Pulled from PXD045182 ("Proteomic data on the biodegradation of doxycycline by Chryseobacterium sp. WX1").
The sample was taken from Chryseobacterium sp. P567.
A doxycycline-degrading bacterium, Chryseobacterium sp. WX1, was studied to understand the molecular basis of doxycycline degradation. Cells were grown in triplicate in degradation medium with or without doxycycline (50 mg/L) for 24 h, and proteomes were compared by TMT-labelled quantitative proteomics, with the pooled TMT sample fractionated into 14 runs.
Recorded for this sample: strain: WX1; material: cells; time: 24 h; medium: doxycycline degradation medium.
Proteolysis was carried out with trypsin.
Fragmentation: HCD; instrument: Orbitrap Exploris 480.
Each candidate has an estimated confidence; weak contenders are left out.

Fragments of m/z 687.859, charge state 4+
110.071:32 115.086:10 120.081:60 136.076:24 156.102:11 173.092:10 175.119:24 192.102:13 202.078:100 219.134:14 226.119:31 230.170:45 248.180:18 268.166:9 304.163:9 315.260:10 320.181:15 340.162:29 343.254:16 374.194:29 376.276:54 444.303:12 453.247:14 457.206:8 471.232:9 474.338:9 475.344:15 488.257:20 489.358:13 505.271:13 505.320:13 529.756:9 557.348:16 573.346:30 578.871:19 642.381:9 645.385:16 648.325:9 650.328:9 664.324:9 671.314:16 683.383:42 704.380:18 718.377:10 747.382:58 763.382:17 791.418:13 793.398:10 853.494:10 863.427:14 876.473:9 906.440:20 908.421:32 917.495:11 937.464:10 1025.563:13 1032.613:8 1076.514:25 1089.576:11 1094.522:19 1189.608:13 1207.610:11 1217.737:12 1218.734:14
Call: (tmt)-TIEMSDTSLPQNITAGLPAAM(ox)VSR 98%
Chemical formula: C113[13C]4H199N30[15N]O40S2
Calculated monoisotopic mass: 2747.4037 Da
Share of listed intensity explained: 37%
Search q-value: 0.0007
Matched peaks: 175.119: y1, 230.170: whole tag, 268.166: internal GLP, 340.162: internal PQN, 374.194: y7²⁺, 444.303: b2, 453.247: internal LPQN, 573.346: b3, 650.328: y6, 683.383: y7-CH4SO, 704.380: b4, 747.382: y7, 791.418: b5, 853.494: y9-CH4SO, 906.440: b6, 917.495: y9, 1076.514: b8-H2O, 1089.576: y11, 1094.522: b8, 1189.608: b9-H2O, 1207.610: b9